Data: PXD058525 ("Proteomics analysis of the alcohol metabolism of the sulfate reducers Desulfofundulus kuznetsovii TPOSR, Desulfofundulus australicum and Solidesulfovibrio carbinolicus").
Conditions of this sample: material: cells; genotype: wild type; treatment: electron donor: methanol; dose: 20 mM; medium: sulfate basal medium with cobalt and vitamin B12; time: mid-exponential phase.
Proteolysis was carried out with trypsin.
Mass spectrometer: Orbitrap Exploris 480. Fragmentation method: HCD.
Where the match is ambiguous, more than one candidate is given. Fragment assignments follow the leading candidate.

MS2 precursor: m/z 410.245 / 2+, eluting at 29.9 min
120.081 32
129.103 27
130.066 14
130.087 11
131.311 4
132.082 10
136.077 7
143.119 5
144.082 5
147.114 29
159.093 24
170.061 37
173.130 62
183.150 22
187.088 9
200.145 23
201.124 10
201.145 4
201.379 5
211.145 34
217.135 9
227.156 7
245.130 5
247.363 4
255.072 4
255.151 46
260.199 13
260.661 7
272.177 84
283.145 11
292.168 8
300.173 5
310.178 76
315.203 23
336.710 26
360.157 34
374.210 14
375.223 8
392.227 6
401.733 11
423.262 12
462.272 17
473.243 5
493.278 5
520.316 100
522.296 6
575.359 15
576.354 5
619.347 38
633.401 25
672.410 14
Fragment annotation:
147.11  y1
315.20  y3
462.27  y4
575.36  y5
672.41  y6
336.71  y6^2+
245.13  b2
129.10  y1-18
130.09  y1-17
201.12  y2-17
217.14  a2
401.73  prec-17^2+
120.08  imm F
Peptide matches: {"FPLFPAK": "firm, 99%"}
Chemical formula: C43H62N8O8; Monoisotopic mass: 818.4691 Da; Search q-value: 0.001; Residues whose order the peaks leave open: P5-A6